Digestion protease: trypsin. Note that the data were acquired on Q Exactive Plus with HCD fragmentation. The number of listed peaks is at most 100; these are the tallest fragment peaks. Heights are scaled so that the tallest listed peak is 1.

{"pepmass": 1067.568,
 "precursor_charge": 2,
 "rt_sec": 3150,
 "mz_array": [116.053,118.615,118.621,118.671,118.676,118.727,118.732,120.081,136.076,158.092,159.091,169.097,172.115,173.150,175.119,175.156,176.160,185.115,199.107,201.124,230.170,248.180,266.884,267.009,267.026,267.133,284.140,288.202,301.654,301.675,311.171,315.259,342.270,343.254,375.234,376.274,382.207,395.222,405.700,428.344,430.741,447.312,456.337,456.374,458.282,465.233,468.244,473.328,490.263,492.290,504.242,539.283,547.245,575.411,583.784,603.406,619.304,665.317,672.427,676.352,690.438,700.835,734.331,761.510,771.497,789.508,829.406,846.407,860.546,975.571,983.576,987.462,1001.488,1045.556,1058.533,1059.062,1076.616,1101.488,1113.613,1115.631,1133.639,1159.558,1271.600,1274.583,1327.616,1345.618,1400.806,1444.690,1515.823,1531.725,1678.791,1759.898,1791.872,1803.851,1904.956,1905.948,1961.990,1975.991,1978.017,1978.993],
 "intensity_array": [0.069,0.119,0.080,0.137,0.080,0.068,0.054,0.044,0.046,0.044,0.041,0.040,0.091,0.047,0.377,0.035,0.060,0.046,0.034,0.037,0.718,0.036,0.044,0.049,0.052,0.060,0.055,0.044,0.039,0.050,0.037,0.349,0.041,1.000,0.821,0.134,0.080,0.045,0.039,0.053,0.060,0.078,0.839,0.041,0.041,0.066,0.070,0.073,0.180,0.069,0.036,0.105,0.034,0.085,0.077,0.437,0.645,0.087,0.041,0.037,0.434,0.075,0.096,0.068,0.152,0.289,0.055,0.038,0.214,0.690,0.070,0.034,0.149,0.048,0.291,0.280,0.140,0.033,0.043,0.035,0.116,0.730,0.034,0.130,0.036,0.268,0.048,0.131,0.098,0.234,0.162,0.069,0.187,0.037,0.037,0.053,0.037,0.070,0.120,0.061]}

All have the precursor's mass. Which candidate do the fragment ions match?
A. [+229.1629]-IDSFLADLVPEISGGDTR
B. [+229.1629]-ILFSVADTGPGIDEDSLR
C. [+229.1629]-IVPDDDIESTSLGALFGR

Select B ([+229.1629]-ILFSVADTGPGIDEDSLR).

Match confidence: 0.99
Peak assignments: F immonium = 120.081; y1-NH3+ = 158.092; y1+ = 175.119; internal-SL = 201.124; cleaved tag = 230.170; y2+ = 288.202; a1+ = 315.259; b1+ = 343.254; y3+ = 375.234; a2+ = 428.344; b2+ = 456.337; y4+ = 490.263; a3+ = 575.411; b3+ = 603.406; y5+ = 619.304; b4-H2O+ = 672.427; b4+ = 690.438; y6+ = 734.331; a5+ = 761.510; b5-H2O+ = 771.497; b5+ = 789.508; y7-H2O+ = 829.406; b6+ = 860.546; b7+ = 975.571; y9+ = 1001.488; b8+ = 1076.616; b9-H2O+ = 1115.631; b9+ = 1133.639; y11+ = 1159.558; y12+ = 1274.583; y13-H2O+ = 1327.616; y13+ = 1345.618; b12+ = 1400.806; y14+ = 1444.690; b13+ = 1515.823; y15+ = 1531.725; y16+ = 1678.791; b15+ = 1759.898; y17+ = 1791.872